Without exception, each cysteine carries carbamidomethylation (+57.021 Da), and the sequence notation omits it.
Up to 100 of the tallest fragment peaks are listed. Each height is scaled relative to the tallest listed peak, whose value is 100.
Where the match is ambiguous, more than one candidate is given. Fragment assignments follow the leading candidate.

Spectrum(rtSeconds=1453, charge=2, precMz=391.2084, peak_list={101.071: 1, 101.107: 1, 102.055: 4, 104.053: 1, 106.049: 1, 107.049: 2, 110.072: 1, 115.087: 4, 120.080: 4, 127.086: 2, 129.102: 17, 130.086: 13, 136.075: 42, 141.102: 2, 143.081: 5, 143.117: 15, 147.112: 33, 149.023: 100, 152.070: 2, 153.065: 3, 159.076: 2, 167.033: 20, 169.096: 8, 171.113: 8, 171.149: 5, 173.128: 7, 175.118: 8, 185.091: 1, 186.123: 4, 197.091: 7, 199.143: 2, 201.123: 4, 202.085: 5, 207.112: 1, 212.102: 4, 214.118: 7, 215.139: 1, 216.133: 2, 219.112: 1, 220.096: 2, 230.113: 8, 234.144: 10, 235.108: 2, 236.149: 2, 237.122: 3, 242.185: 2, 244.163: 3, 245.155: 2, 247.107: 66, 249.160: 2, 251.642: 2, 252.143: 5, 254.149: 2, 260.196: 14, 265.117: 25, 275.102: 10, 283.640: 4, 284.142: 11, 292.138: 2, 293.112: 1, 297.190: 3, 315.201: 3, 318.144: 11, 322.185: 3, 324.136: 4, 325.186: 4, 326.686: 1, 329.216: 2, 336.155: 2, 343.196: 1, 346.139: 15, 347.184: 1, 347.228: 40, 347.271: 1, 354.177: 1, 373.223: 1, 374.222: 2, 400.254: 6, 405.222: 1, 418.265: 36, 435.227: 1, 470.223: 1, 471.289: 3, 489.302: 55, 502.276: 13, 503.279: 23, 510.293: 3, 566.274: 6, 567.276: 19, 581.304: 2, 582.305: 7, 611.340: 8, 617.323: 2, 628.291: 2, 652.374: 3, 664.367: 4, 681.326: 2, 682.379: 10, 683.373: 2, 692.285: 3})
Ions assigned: 147.112 = y1 +K, 260.196 = y2 +L, 347.228 = y3 +S, 418.265 = y4 +A, 489.302 = y5 +A, 245.155 = y5^2, 326.686 = y6^2 +Y, 293.112 = b2 +EY, 129.102 = y1-H2O, 130.086 = y1-NH3, 242.185 = y2-H2O, 329.216 = y3-H2O, 400.254 = y4-H2O, 201.123 = y4-NH3^2, 471.289 = y5-H2O, 236.149 = y5-H2O^2, 275.102 = b2-H2O, 346.139 = b3-H2O, 102.055 = a1, 265.117 = a2, 336.155 = a3, 212.102 = AAS-H2O internal, 230.113 = AAS internal, 343.196 = AASL internal, 101.107 = imm(K), 136.075 = imm(Y)
ID: EYAASLK (confidence 0.99)
Mods: none
Calculated mass: 780.4018 Da
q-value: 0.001
Neutral mass: 780.402 Da
Order not fixed by the main ion series: none

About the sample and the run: Source species: Marchantia polymorpha. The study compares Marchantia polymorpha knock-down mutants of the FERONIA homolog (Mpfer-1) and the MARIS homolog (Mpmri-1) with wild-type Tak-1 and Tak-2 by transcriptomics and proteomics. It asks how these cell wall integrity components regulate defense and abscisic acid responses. The peptides result from digestion with trypsin. Acquisition: HCD on Q Exactive Plus.